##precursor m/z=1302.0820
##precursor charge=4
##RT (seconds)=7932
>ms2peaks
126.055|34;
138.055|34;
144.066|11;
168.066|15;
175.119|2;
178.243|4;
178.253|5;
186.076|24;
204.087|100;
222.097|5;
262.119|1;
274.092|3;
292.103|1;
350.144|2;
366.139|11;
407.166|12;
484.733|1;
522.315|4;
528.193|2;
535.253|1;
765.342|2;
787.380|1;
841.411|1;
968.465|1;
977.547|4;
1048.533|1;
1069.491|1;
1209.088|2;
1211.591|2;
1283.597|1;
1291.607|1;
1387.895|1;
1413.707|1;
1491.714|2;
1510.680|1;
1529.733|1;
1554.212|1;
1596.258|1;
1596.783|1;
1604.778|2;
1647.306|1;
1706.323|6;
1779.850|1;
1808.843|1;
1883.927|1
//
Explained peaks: 138.055 = ox HexNAc fragment; 144.066 = ox HexNAc fragment; 168.066 = ox HexNAc-2H2O; 175.119 = y1; 186.076 = ox HexNAc-H2O; 204.087 = ox HexNAc; 274.092 = ox NeuAc-H2O; 292.103 = ox NeuAc; 366.139 = ox HexHexNAc; 522.315 = y4; 528.193 = ox Hex2HexNAc; 787.380 = b7; 977.547 = y8; 1048.533 = y18++; 1211.591 = y21++; 1291.607 = y22++; 1413.707 = y12; 1604.778 = Y0++; 1706.323 = Y1++
Proposed peptides:
  IN[Glycan:HexNAc6Hex3NeuAc1]GTQIC[Carbamidomethyl]PNDLVAFHDFSSDLENVPHLR at M+1 | 0.90
Mods: an N-glycan of composition HexNAc6Hex3NeuAc1 on N2 and carbamidomethylation on C7 | Formula: C217H339N47O98S | Bonds covered: 7 of 27 | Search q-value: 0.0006 | Source protein: Prolargin (PRELP, P51888) | Position in protein: 326-353 | Protein's organism: Homo sapiens | Residues the ladder does not order: I1-I6, P8-D10, L11-D16, F17-D20, L21-V24, P25-L27

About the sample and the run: The sample analysed here came from Homo sapiens. Sample conditions: material: intervertebral disc; extract: 4M guanidine hydrochloride extract, tryptic peptides; fraction: high pH reversed-phase fraction 2. Cleaved with trypsin. Instrument and fragmentation method: Orbitrap Fusion Lumos, HCD.